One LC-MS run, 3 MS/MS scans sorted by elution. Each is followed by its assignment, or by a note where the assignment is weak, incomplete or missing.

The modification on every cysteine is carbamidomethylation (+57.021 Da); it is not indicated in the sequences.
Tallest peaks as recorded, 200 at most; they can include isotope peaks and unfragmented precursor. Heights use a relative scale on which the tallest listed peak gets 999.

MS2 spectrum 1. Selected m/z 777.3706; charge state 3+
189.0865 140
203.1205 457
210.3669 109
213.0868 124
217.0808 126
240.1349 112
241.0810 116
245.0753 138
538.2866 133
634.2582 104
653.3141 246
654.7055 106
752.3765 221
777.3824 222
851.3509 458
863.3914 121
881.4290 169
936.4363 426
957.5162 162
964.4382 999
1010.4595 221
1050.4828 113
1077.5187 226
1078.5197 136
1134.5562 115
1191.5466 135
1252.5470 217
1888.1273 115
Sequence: SEYDREALLGGQEEVDEYVK at M+1
Chance of being right: 99%
From protein: EF-hand domain-containing protein (RCN2, A0ABI7YAS5)
Position in protein: 37-56
Residues the ladder does not order: S1-E2, Y3-A7, E17-K20
Marked peaks: a2 at 189.0865 | b2 at 217.0808 | int DE at 245.0753 | y4 at 538.2866 | b5-17 at 634.2582 | y5 at 653.3141 | y6 at 752.3765 | b7 at 851.3509 | y7 at 881.4290 | a8 at 936.4363 | b8 at 964.4382 | y8 at 1010.4595 | b9 at 1077.5187 | b9 iso1 at 1078.5197 | b10 at 1134.5562 | b11 at 1191.5466 | y11 at 1252.5470

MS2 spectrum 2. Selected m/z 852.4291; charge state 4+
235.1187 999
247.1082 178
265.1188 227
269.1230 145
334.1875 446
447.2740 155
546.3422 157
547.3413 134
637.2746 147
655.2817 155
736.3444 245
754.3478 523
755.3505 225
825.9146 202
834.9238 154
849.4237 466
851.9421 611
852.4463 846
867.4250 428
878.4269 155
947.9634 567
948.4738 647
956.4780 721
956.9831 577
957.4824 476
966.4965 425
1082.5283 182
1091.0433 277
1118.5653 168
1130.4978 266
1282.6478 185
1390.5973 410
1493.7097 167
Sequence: EYQPHVIVSTAGPNPFSTLTDRELEEYRR at M+2
Chance of being right: 40%
Lower-ranked matches: EYQPHVIVSTAGPN[Deamidated]PFSTLTDRELEEYRR at M+1 - 20%
A deamidated peptide is hard to tell from a heavier isotope of the unmodified one.
Marked peaks for the first candidate: int PH at 235.1187 | a2 at 265.1188 | int GPN at 269.1230 | int PHV at 334.1875 | b5-18 at 637.2746 | b5 at 655.2817 | b6-18 at 736.3444 | b6 at 754.3478 | b6 iso1 at 755.3505 | y13-17^2 at 825.9146 | b7-18 at 849.4237 | b7 at 867.4250 | y15-17^2 at 947.9634 | y15^2 at 956.4780 | y15^2 iso1 at 956.9831 | y15^2 iso2 at 957.4824 | b8 at 966.4965 | b12 at 1282.6478 | b14 at 1493.7097

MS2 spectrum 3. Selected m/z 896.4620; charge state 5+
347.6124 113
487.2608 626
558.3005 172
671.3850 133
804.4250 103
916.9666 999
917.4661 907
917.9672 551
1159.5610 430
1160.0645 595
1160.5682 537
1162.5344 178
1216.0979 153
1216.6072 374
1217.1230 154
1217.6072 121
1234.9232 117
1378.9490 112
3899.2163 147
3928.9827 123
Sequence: IPDRPYSLFEGMAGAIHFLSDILVPETSRFPAFELAPSQR at M+3
Chance of being right: 60%
Marked peaks: y4 at 487.2608 | y5 at 558.3005 | y6 at 671.3850 | y16^2 at 916.9666 | y16^2 iso1 at 917.4661 | y16^2 iso2 at 917.9672 | b21^2 at 1159.5610 | b21^2 iso1 at 1160.0645 | b21^2 iso2 at 1160.5682 | b22^2 at 1216.0979 | b22^2 iso1 at 1216.6072

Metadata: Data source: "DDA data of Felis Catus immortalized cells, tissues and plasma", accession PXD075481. Source species: Felis catus. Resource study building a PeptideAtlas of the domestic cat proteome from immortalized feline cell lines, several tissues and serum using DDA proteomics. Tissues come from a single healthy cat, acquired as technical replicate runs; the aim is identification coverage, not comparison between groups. Protein digestion was performed with trypsin. Run on Q Exactive HF, fragmented with HCD.